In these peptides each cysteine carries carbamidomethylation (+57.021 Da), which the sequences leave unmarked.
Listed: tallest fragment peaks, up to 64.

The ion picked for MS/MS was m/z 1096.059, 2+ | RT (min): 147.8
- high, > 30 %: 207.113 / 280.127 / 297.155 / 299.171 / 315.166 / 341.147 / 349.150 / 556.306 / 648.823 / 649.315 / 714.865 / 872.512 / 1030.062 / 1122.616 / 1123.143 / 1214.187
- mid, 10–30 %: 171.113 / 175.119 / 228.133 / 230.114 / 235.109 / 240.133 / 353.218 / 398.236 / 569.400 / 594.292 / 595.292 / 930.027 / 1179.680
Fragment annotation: 280.13 (y3) | 594.29 (y6) | 171.11 (b2) | 299.17 (b3) | 398.24 (b4) | 556.31 (b6) | 349.15 (y4-H2O) | 297.16 (internal LNS-H2O) | 315.17 (internal LNS) | 341.15 (internal PDQ)
Possible peptides:
  IGQVGTPDQMSSLLAVLNSFGG, fairly high, 90%
Calculated mass: 2190.0991 Da
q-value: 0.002
Protein: R body protein RebB-like protein (SPOA0398, Q5LKI3)
Residues: 86-107
Species: Ruegeria pomeroyi

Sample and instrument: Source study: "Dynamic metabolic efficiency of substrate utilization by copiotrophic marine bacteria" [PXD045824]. The study covers Alteromonas macleodii and Ruegeria pomeroyi DSS-3. Two copiotrophic marine bacteria, Ruegeria pomeroyi DSS-3 and Alteromonas macleodii MIT1002, were grown in batch culture on glucose, acetate, or both at equal carbon equivalents. Growth, uptake, respiration and gene and protein expression were followed through the growth cycle to understand determinants of bacterial growth and carbon use efficiency. Proteomes of biological triplicates were measured by label-free LC-MS/MS. Conditions of this sample: strain: DSS-3; material: cells; medium: acetate. Peptides were produced with trypsin as the protease. Mass spectrometer used: Orbitrap Fusion.